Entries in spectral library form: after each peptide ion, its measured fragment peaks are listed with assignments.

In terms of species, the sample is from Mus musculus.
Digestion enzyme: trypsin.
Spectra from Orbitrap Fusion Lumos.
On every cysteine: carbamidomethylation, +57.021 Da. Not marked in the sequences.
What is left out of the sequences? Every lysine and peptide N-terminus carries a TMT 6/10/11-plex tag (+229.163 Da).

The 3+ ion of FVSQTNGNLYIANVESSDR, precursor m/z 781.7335
1190.638 ... 13 b9, 1153.550 ... 46 y10, 1077.554 ... 59 b8, 1060.529 ... 16 b8-NH3,
1049.559 ... 12 a8, 1032.532 ... 9, 990.487 ... 67 y9, 963.511 ... 29 b7,
906.490 ... 19 b6, 877.402 ... 95 y8, 860.380 ... 8 y8-NH3, 809.473 ... 8,
806.366 ... 38 y7, 792.447 ... 37 b5, 789.340 ... 13 y7-NH3, 774.436 ... 18 b5-H2O,
764.452 ... 10 a5, 748.421 ... 8, 702.402 ... 10, 692.323 ... 18 y6,
691.399 ... 81 b4, 673.388 ... 24 b4-H2O, 663.404 ... 22 a4, 595.823 ... 30,
593.254 ... 32 y5, 587.313 ... 12, 580.367 ... 17, 575.243 ... 7 y5-H2O,
563.340 ... 57 b3, 562.357 ... 7, 545.330 ... 25 b3-H2O, 539.820 ... 7,
530.276 ... 8, 482.260 ... 24, 476.308 ... 92 b2, 464.211 ... 50 y4,
448.313 ... 14 a2, 447.184 ... 10 y4-NH3, 387.722 ... 11, 377.240 ... 66 b1,
377.179 ... 8 y3, 376.277 ... 8, 370.137 ... 10, 360.152 ... 8 y3-NH3,
349.245 ... 17 a1, 343.162 ... 7 internal NVE, 337.198 ... 8, 325.115 ... 8,
321.161 ... 11, 299.172 ... 13 internal IAN, 285.156 ... 19 internal GNL, 277.155 ... 16 internal LY,
273.120 ... 19 y2-NH3, 249.160 ... 29 internal LY-CO, 240.135 ... 11, 230.171 ... 42 tag ion,
216.098 ... 12 internal SQ, 214.119 ... 10 internal NV, 186.124 ... 12 internal NV-CO, 186.088 ... 24 internal AN,
175.119 ... 100 y1, 172.072 ... 16 internal NG, 158.093 ... 18 y1-NH3, 136.076 ... 77 imm(Y)
Posterior probability: 99%

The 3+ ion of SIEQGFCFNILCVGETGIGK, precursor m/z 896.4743
1937.583 ... 8, 1895.614 ... 8, 1666.885 ... 9, 1658.035 ... 8,
1582.370 ... 10, 1452.190 ... 8, 1426.702 ... 8, 1312.617 ... 48 b9,
1307.849 ... 8, 1215.288 ... 8, 1198.573 ... 17 b8, 1149.613 ... 16 y9,
1051.507 ... 56 b7, 1050.509 ... 7, 1023.510 ... 22 a7, 989.584 ... 11 y8,
983.592 ... 8, 960.497 ... 22, 943.466 ... 10, 891.477 ... 79 b6,
890.515 ... 49 y7, 872.507 ... 10 y7-H2O, 863.483 ... 32 a6, 833.497 ... 12 y6,
822.471 ... 7, 761.386 ... 10, 744.409 ... 68 b5, 713.356 ... 26,
704.451 ... 34 y5, 691.139 ... 7, 687.387 ... 41 b4, 620.272 ... 8,
603.404 ... 55 y4, 559.330 ... 31 b3, 546.381 ... 24 y3, 480.754 ... 16,
464.045 ... 9, 446.242 ... 13, 433.298 ... 91 y2, 430.287 ... 23 b2,
422.150 ... 24 internal CFN, 376.482 ... 7, 376.276 ... 36 y1, 372.709 ... 7,
317.203 ... 15 b1, 308.107 ... 9 internal FC, 280.112 ... 10 internal FC-CO, 274.121 ... 14 internal LC,
262.119 ... 11 internal FN, 248.181 ... 10, 232.112 ... 25, 230.170 ... 74 tag ion,
217.097 ... 13, 215.974 ... 7, 199.277 ... 6, 178.620 ... 6,
175.119 ... 7, 171.742 ... 7, 171.639 ... 7, 164.399 ... 8,
161.557 ... 7, 136.076 ... 8, 133.043 ... 31 imm(C(cam)), 120.081 ... 100 imm(F)
Posterior probability: 99%

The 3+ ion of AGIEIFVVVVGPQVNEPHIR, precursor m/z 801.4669
1443.809 ... 3 y13, 1345.745 ... 6 y12 isotope, 1344.735 ... 5 y12, 1245.673 ... 16 y11,
1158.719 ... 4 b9 isotope, 1157.719 ... 3 b9, 1146.604 ... 31 y10, 1129.578 ... 5 y10-NH3,
1089.581 ... 22 y9, 1072.556 ... 3 y9-NH3, 1058.646 ... 11 b8, 993.531 ... 4 y8 isotope,
992.526 ... 4 y8, 975.502 ... 5 y8-NH3, 959.578 ... 36 b7, 931.584 ... 5 a7,
864.470 ... 16 y7, 860.510 ... 83 b6, 832.515 ... 8 a6, 780.512 ... 3,
765.402 ... 12 y6, 748.375 ... 5 y6-NH3, 717.454 ... 2, 713.441 ... 100 b5,
685.446 ... 8 a5, 651.358 ... 4 y5, 616.321 ... 3, 600.357 ... 65 b4,
572.361 ... 9 a4, 522.316 ... 43 y4, 505.290 ... 14 y4-NH3, 480.293 ... 6,
473.329 ... 5, 471.314 ... 15 b3, 462.284 ... 3, 443.319 ... 6 a3,
430.758 ... 9, 425.262 ... 4 y3, 408.236 ... 4 y3-NH3, 376.276 ... 11,
365.231 ... 2, 357.224 ... 10, 354.213 ... 3, 348.203 ... 4 internal PHI,
325.187 ... 3 internal PQV, 301.208 ... 3 b1, 288.203 ... 3 y2, 283.140 ... 5 internal GPQ,
271.177 ... 3 y2-NH3, 251.150 ... 4 internal HI, 248.181 ... 13, 247.144 ... 3 internal FV,
235.119 ... 21 internal PH, 230.170 ... 16 tag ion, 226.119 ... 12 internal PQ, 219.149 ... 3 internal FV-CO,
207.124 ... 3 internal PH-CO, 199.144 ... 5 internal VV, 198.124 ... 3 internal PQ-CO, 178.301 ... 4,
175.119 ... 14 y1, 171.149 ... 7 internal VV-CO, 136.076 ... 6, 120.081 ... 68 imm(F)
Posterior probability: 99%